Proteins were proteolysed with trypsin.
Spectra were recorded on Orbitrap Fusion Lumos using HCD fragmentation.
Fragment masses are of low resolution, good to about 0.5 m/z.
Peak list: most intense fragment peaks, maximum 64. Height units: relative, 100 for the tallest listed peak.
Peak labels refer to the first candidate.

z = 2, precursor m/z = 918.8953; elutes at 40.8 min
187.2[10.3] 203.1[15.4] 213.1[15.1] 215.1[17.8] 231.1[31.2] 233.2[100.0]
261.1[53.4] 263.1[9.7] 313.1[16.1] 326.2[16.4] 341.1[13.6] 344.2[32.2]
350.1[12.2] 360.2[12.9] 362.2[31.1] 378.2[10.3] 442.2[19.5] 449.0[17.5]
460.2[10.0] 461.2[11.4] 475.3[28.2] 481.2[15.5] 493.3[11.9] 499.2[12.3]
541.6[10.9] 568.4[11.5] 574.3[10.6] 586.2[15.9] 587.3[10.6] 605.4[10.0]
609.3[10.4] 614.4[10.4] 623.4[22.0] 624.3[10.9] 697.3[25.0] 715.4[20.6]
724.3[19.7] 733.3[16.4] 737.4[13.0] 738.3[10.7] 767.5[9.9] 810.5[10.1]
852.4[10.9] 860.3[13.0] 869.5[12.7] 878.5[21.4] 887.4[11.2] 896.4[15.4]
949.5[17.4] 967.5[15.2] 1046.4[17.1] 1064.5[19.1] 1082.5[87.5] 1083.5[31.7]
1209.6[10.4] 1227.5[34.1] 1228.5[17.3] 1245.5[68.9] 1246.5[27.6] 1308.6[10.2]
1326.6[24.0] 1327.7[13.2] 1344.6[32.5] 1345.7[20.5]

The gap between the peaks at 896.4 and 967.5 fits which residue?
For a gap of 71.1, the match is alanine (A), with residue mass 71.0.

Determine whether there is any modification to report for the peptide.
No, none.

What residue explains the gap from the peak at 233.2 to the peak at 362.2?
It works out to 129.0, which fits glutamate (E) (residue mass 129.0).

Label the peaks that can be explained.
  233.2 y2+
  362.2 y3+
  493.3 y4+
  231.1 b2+
  460.2 b5+
  733.3 b8+
  896.4 b9+
  967.5 b10+
  1082.5 b11+
  1245.5 b12+
  1344.6 b13+
  215.1 y2-H2O+
  475.3 y4-H2O+
  574.3 y5-H2O+
  737.4 y6-H2O+
  852.4 y7-H2O+
  213.1 b2-H2O+
  341.1 b4-H2O+
  442.2 b5-H2O+
  499.2 b6-H2O+
  586.2 b7-H2O+
  715.4 b8-H2O+
  878.5 b9-H2O+
  949.5 b10-H2O+
  1064.5 b11-H2O+
  1227.5 b12-H2O+
  1326.6 b13-H2O+
  203.1 a2+
  1083.5 b11+ 13C
  1228.5 b12-H2O+ 13C
  1246.5 b12+ 13C
  1327.7 b13-H2O+ 13C
  1345.7 b13+ 13C

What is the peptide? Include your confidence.
ETGATGSEYADYVMETL
Est. probability: 99%